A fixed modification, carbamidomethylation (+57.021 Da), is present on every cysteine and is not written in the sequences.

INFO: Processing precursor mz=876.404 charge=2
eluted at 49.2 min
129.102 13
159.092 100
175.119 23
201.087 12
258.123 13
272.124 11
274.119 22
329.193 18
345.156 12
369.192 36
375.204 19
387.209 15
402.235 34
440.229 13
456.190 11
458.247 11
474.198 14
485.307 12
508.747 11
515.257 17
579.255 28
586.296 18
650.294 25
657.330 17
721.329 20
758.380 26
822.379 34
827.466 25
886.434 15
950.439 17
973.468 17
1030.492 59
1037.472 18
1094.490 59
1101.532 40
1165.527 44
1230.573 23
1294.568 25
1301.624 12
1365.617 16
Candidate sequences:
* [+27.9949]-AMEARAMEVRGM[+15.9949]EAR (very low, 30%)
Measured neutral mass: 1750.793 Da
What each peak is:
| m/z | ion |
|---|---|
| 175.119 | y1 |
| 375.204 | y3 |
| 515.257 | y5-CH4SO |
| 579.255 | y5 |
| 1094.490 | y9 |
| 1165.527 | y10 |
| 1230.573 | b11 |

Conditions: Sample organism: Homo sapiens. The sample was digested using trypsin. MS2 spectra: HCD, acquired on Q Exactive Plus.